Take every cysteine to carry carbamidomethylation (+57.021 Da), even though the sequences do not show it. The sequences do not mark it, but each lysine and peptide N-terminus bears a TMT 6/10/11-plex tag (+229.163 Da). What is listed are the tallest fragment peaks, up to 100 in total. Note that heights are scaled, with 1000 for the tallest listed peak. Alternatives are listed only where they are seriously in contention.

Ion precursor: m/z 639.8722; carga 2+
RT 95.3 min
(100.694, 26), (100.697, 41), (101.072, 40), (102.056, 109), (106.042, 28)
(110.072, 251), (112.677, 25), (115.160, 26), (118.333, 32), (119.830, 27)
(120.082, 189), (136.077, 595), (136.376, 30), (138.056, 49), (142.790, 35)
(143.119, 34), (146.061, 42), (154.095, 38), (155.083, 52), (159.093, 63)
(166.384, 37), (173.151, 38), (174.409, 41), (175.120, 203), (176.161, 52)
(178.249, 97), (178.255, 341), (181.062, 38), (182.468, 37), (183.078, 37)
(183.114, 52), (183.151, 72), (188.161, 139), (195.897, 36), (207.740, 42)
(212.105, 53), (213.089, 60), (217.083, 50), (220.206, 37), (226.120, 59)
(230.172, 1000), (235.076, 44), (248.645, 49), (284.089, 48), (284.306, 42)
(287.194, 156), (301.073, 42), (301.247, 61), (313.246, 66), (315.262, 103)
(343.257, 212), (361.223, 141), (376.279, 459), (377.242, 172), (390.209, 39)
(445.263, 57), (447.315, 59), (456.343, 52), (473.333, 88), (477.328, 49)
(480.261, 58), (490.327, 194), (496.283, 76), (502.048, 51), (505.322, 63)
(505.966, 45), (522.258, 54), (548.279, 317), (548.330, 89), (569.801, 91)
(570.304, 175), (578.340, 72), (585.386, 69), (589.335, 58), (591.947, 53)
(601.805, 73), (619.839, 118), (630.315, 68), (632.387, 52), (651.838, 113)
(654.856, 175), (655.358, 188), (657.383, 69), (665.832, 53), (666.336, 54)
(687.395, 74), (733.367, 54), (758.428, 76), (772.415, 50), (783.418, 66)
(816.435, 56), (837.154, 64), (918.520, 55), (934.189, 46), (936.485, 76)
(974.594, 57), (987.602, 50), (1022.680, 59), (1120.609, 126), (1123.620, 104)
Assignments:
ion	m/z
y1+ +R	175.12
y3+ +SV	361.22
y8+	936.49
b1+ +I	343.26
b2+ +I	456.34
b3+ +E	585.39
b6+ +FAD	918.52
a1+	315.26
imm E	102.06
imm F	120.08
whole tag	230.17
Best candidate: IIEFADSVR
P(correct): 0.90
Modified residues: only the fixed ones; Monoisotopic mass: 1277.7182 Da; Intensity explained: 23%; Taxon: Desulfitobacterium hafniense; Measured neutral mass: 1277.730 Da

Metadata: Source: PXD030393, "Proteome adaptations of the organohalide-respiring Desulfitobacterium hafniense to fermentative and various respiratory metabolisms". The sample is from Desulfitobacterium hafniense DCB-2. Experimental condition: strain: DCB-2; material: cells; extract: OFF-Gel peptide fraction; fraction: 02. The enzyme used for digestion was trypsin. Peptides were fragmented with HCD and the spectra were recorded on Orbitrap Fusion Lumos.